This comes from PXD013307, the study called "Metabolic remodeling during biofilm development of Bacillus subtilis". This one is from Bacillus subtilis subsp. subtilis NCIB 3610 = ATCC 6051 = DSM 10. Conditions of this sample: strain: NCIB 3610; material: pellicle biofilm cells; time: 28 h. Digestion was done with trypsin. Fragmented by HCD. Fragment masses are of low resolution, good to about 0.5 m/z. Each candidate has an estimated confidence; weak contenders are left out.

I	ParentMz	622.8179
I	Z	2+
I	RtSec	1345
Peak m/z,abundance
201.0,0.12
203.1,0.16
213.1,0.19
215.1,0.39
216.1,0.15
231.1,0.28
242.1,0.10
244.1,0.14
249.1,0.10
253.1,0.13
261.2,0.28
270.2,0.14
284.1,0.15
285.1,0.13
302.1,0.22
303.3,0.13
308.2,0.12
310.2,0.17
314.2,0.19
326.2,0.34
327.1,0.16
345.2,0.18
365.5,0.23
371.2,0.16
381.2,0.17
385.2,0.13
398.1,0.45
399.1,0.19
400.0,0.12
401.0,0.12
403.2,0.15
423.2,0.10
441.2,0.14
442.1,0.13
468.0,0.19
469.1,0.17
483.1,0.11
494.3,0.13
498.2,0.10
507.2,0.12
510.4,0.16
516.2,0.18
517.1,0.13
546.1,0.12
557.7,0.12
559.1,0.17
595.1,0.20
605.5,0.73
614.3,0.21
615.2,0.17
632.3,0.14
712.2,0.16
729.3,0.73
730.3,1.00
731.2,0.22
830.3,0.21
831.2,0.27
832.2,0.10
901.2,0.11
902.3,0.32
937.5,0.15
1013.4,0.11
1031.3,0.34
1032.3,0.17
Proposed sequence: LTEATPSFHNK
Certainty: 0.99
Elemental formula: C55H85N15O18
Theoretical neutral mass: 1243.6197 Da
Error: +1.2 ppm
Species: Bacillus subtilis
Measured neutral mass: 1243.621 Da
Order not fixed by the main ion series: L1-T2, E3-A4, S7-F8, N10-K11
Peaks accounted for: 261.2 y2, 398.1 y3, 632.3 y5, 729.3 y6, 830.3 y7, 215.1 b2, 516.2 b5, 244.1 y2-17, 1013.4 y9-17, 326.2 b3-18, 498.2 b5-18